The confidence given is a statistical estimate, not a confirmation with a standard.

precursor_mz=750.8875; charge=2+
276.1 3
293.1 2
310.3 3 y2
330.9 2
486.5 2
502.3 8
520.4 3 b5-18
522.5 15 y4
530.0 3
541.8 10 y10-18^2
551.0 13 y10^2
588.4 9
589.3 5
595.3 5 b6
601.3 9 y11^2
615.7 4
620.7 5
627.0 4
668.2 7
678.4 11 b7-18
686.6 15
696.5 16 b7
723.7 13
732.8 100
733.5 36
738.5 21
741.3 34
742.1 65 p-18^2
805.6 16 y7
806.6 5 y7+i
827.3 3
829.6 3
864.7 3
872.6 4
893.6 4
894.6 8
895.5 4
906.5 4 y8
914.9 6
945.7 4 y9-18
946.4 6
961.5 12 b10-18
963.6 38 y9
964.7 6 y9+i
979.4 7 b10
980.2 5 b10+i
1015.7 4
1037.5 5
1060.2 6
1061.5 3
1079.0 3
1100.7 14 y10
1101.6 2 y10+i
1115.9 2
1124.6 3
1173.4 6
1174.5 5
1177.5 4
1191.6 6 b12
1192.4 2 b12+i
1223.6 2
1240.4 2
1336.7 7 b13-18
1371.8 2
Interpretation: [+42.0106]-GSITHGTPADVLYK
How sure: 0.85
Could also be: -
Modifications: acetylation on the N-terminus; Mass error: -1.0 ppm; Intensity explained: 43%; Protein match: Nuclear receptor corepressor 2 (NCOR2, Q9Y618); Taxon: Homo sapiens; Observed mass: 1499.760 Da; Stretches of unproven order: G1-I3, P8-D10, V11-L12, Y13-K14

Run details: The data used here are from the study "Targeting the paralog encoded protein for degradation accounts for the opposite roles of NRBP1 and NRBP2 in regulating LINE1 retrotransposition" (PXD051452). Origin (species): Homo sapiens. Sample conditions: strain: MCF-7; material: cells; extract: immunoprecipitate, in-gel trypsin digest. Digestion protease: trypsin. Fragment masses are of low resolution, good to about 0.5 m/z.